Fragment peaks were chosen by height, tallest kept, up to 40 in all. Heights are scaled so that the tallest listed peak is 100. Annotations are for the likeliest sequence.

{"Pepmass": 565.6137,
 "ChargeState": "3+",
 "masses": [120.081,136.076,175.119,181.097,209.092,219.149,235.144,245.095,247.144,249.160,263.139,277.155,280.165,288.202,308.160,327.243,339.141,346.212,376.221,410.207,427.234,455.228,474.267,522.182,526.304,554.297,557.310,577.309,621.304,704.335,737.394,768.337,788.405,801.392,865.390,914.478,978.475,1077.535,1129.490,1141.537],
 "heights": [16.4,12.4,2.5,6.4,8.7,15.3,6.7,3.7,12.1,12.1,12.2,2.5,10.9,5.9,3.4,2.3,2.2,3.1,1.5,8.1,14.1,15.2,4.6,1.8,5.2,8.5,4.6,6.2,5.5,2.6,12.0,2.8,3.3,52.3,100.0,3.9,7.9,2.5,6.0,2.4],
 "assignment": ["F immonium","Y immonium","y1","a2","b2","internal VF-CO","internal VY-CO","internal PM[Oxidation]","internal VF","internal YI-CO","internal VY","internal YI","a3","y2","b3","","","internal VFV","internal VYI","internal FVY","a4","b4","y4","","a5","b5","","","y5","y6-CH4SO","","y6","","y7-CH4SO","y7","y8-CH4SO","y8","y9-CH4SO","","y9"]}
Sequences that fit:
  [Gln->pyro-Glu]-QPVFVYIPM[Oxidation]M[Oxidation]GELR: 99%
Molecular formula: C78H119N17O21S2
Monoisotopic mass: 1693.8208 Da
Precursor mass error: -0.9 ppm
Matched intensity: 91%
Neutral mass: 1693.819 Da
Residues whose order the peaks leave open: Q1-P2, G11-E12

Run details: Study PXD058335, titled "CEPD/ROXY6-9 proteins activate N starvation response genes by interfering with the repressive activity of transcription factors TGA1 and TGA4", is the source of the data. Sampled organism(s): Arabidopsis thaliana. Conditions of this sample: strain: Col-0; material: root; treatment: biotin 150 µM, 1 h; extract: streptavidin pull-down of biotinylated proteins. Digestion was done with trypsin. Spectra from Q Exactive HF. Fragments with a clear isotope pattern were recalculated as singly charged ions.